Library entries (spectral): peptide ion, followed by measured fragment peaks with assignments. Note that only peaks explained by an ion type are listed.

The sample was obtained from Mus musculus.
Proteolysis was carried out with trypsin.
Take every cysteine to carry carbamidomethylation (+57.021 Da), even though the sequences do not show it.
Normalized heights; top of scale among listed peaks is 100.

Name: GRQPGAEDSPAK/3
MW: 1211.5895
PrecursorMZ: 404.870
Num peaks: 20
102.055 15 imm E
129.102 100 y1-H2O
130.086 19 y1-NH3
147.113 36 y1
197.103 9 b2-NH3
214.130 17 b2
218.150 10 y2
284.154 7 b6 2+
314.193 7 a3
315.203 40 y3
342.188 50 b3
402.235 23 y4
496.261 29 b5
517.260 26 y5
539.303 16 a6
567.298 18 b6
628.289 12 y6-H2O
646.305 19 y6
717.340 11 y7
774.363 9 y8
Match confidence: 99%